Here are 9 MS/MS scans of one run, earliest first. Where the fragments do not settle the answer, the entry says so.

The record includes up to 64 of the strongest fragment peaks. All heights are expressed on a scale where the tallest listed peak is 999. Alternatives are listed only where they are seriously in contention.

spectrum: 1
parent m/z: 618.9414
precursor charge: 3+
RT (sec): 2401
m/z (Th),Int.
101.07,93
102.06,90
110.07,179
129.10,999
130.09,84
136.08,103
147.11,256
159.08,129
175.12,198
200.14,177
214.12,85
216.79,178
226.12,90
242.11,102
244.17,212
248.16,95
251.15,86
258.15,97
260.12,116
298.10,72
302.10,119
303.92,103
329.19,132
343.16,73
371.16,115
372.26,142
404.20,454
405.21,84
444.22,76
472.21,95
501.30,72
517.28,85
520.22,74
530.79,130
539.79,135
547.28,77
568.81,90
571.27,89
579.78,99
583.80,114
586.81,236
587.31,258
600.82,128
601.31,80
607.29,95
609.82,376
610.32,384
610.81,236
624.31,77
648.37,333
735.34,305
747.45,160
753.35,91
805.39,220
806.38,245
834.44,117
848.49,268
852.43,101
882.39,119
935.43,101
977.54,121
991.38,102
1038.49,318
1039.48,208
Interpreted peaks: immonium Q = 101.07, immonium E = 102.06, y1 = 175.12, b2-NH3 = 226.12, b4 = 444.22, y6 = 805.39, y8 = 1039.48
Ranked matches:
#1 NKSNEDQSM[Oxidation]GNW[Dioxidation]QIR | 35%

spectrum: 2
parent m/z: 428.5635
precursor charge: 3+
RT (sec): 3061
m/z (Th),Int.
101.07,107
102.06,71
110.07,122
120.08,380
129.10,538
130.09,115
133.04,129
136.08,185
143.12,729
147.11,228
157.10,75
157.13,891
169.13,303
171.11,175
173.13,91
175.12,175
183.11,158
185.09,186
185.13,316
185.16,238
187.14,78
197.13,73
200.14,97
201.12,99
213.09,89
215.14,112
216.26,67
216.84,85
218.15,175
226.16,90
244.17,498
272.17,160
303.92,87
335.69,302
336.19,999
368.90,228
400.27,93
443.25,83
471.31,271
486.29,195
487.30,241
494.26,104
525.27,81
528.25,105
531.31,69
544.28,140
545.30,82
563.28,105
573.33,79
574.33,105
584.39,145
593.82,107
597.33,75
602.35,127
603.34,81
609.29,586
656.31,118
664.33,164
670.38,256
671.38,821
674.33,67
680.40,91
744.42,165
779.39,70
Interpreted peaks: immonium C(cam) = 133.04, a2 = 169.13, y1 = 175.12, b2 = 197.13, y2 = 272.17, y3 = 400.27, y4 = 471.31, y9++ = 544.28, y5 = 584.39, y10++ = 593.82, y6 = 744.42
Ranked matches:
#1 PVDDIC[Carbamidomethyl]IAKPR | 90%
Modified residues: carbamidomethylation on C6
Formula: C55H94N16O17S
Bond coverage: 8 of 10
Protein: Antithrombin-III (Serpinc1, P32261)
Cleavage: one end was not made by the enzyme

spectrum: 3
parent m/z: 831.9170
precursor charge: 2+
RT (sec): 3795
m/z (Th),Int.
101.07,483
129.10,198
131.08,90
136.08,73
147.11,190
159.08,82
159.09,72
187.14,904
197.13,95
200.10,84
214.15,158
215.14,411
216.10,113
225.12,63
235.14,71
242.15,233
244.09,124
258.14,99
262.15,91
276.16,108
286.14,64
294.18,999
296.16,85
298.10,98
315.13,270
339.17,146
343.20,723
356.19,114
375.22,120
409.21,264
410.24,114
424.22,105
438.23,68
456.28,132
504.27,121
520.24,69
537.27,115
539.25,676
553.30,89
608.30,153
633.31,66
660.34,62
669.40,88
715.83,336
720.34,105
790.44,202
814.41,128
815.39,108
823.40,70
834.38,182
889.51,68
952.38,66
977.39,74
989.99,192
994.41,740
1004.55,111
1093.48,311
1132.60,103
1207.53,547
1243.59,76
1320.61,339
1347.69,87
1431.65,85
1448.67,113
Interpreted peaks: immonium Q = 101.07, y1-H2O = 129.10, y1 = 147.11, y2-H2O = 258.14, y2 = 276.16, y3 = 375.22, y4 = 504.27, y5 = 633.31, y6 = 720.34
Ranked matches:
#1 RQM[Oxidation]PKDGLSEEVEK isolated at M+1 | 80%

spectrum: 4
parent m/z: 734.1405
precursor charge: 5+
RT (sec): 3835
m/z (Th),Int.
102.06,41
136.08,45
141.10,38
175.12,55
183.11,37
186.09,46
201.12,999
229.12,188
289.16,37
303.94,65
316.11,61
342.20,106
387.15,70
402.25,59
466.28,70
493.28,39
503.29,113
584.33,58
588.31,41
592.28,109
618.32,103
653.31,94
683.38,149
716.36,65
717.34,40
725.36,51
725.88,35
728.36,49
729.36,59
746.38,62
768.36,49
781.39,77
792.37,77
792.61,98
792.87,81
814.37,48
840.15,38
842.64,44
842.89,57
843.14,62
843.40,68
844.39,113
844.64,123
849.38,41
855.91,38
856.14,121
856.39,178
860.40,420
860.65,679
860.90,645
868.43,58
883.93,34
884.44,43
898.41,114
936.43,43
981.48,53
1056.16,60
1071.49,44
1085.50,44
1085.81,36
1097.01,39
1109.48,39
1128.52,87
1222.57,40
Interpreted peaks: immonium E = 102.06, immonium Y = 136.08, y1 = 175.12, a2 = 201.12, b2 = 229.12, y2 = 289.16, y3 = 402.25, y4 = 503.29, y5 = 618.32, b7-H2O = 717.34, y6-H2O = 728.36, y6 = 746.38, y7-H2O = 843.40, b23+++ = 898.41, y26+++ = 1056.16, y18++ = 1071.49, y19++ = 1128.52
Ranked matches:
#1 DIANSPHELYRN[Deamidated]NYATM[Oxidation]RPDSTEIDQDTINR | 30%
#2 DIAN[Deamidated]SPHELYRNNYATM[Oxidation]RPDSTEIDQDTINR | 20%
#3 DIANSPHELYRNNYATM[Oxidation]RPDSTEIDQDTINR isolated at M+1 | 15%
#4 DIAN[Deamidated]SPHELYRNNYATMRP[Oxidation]DSTEIDQDTINR | 10%

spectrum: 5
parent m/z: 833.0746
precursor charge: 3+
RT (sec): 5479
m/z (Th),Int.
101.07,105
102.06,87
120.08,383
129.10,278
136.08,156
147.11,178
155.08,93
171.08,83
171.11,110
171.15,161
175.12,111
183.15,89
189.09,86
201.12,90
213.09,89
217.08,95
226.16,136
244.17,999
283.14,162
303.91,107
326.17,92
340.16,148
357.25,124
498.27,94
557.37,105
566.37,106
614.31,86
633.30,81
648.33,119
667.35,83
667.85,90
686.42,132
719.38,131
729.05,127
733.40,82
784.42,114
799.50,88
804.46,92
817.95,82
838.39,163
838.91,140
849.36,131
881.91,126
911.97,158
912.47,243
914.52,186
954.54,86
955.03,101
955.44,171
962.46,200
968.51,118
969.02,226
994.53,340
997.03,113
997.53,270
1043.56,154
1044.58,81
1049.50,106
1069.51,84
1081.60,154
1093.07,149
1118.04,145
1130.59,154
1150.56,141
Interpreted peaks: immonium Q = 101.07, immonium E = 102.06, immonium F = 120.08, y1-H2O = 129.10, y1 = 147.11, b2 = 171.11, y2-H2O = 226.16, y2 = 244.17, y3 = 357.25, y5 = 557.37, b12++ = 633.30, y6 = 686.42, y7 = 799.50, b16++ = 849.36, y8 = 914.52, b9 = 962.46, y9 = 1043.56, b10 = 1049.50, b21-H2O++ = 1118.04, y10 = 1130.59, b11 = 1150.56
Ranked matches:
#1 IGGSKQDFESTDTSEDIESLIPK isolated at M+1 | 99%
Modified residues: none
Formula: C106H170N26O43
Bond coverage: 14 of 22
Protein: Protein POF1B (Pof1b, Q8K4L4)

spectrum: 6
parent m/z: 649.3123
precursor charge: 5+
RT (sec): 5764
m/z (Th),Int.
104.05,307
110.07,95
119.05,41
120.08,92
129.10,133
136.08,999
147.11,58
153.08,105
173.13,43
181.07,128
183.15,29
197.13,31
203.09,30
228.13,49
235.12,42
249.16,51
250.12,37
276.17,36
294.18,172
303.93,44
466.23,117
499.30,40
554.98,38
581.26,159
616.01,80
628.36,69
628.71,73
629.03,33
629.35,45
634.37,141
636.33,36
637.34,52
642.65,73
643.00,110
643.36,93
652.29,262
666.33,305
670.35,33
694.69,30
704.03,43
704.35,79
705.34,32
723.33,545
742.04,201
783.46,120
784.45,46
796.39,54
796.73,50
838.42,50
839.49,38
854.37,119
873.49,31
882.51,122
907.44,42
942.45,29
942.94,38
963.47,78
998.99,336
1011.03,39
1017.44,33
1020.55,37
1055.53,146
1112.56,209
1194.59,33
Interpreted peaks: immonium M = 104.05, immonium H = 110.07, immonium F = 120.08, y1-H2O = 129.10, immonium Y = 136.08, y1 = 147.11, a2 = 183.15, int MA = 203.09, int LN = 228.13, y2-H2O = 276.17, y2 = 294.18, y4 = 466.23, y5 = 581.26, b16+++ = 642.65, y6 = 652.29, b17+++ = 666.33, b18+++ = 704.03, y7 = 723.33, b19+++ = 742.04, b20+++ = 796.39, y8 = 854.37, b8-NH3 = 907.44, b16++ = 963.47, b17++ = 998.99, y9 = 1017.44, b18++ = 1055.53, b19++ = 1112.56
Ranked matches:
#1 LPDGHEFKFPNRLNMEAINYMAADGDFK isolated at M+2 | 90%
Modified residues: none
Formula: C145H214N38O43S2
Bond coverage: 11 of 27
Protein: Galectin-1 (Lgals1, P16045)

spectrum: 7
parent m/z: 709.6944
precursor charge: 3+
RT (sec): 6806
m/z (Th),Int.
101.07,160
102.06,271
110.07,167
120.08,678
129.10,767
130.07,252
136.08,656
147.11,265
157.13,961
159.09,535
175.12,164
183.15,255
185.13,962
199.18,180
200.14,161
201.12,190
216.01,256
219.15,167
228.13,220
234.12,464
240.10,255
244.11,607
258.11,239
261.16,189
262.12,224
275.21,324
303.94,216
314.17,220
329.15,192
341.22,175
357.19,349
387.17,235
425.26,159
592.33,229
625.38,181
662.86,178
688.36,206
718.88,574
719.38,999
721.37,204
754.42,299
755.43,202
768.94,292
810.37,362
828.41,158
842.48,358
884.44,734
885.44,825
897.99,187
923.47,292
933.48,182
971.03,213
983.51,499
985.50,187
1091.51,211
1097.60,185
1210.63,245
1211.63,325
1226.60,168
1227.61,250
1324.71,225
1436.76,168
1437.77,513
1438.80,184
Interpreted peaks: immonium E = 102.06, immonium F = 120.08, y1-H2O = 129.10, y1 = 147.11, a2 = 234.12, b2-H2O = 244.11, y2 = 261.16, b2 = 262.12, y6 = 810.37, y7 = 923.47, y16++ = 933.48, b10 = 1091.51
Ranked matches:
#1 NFMDGLKDGIILC[Carbamidomethyl]EFINK | 80%

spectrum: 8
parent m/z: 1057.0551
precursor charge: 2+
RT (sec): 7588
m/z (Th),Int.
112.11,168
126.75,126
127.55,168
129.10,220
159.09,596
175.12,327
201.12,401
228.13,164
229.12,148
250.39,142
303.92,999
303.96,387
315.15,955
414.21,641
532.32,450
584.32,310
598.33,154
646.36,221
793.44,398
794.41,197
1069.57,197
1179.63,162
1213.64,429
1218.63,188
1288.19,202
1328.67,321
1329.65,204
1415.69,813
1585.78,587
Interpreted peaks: immonium W = 159.09, y1 = 175.12, int LS = 201.12, b3 = 315.15, b4 = 414.21, y4 = 532.32, b6 = 584.32, y10-H2O++ = 598.33, y5 = 646.36, y6 = 793.44, y8 = 1069.57, y10 = 1213.64, y11 = 1328.67, y12 = 1415.69, y14 = 1585.78
Ranked matches:
#1 GAWVLGLSDGSYLFNPIFR isolated at M+1 | 99%
Modified residues: none
Formula: C101H146N24O26
Bond coverage: 12 of 18
Protein: Tripartite motif-containing 12C (Trim12c, D3Z3L3)

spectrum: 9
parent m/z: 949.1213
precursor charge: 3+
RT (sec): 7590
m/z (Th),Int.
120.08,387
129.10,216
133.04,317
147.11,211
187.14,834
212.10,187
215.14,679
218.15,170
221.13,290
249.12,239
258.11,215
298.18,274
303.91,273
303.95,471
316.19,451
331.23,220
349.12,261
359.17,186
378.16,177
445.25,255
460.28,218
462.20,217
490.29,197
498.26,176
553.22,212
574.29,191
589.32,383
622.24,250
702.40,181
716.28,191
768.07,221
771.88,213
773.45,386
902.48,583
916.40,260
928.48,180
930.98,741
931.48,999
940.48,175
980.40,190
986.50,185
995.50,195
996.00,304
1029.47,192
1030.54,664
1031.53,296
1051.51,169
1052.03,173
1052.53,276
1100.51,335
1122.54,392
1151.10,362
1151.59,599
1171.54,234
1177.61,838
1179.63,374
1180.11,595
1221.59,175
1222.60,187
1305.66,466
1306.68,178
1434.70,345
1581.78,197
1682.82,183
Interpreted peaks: y1-H2O = 129.10, immonium C(cam) = 133.04, y1 = 147.11, y4 = 553.22, y5 = 716.28, b16++ = 771.88, y7 = 916.40, y8 = 1029.47, y9 = 1100.51, y10 = 1171.54
Ranked matches:
#1 ARGPTGVEMEALTSAAMAALTVYDMC[Carbamidomethyl]K isolated at M+1 | 90%
Modified residues: carbamidomethylation on C26
Formula: C119H198N32O40S4
Bond coverage: 8 of 26
Protein: Molybdenum cofactor biosynthesis protein 1 (Mocs1, Q5RKZ7)

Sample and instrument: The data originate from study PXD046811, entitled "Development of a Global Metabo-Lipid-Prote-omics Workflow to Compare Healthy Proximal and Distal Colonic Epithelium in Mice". This one is from Mus musculus. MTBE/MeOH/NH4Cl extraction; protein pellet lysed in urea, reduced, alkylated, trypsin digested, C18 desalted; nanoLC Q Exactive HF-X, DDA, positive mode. Experimental condition: genotype: wild type; health: healthy. Proteins were cut into peptides with trypsin. The instrument was Q Exactive HF-X, and the fragmentation method was HCD.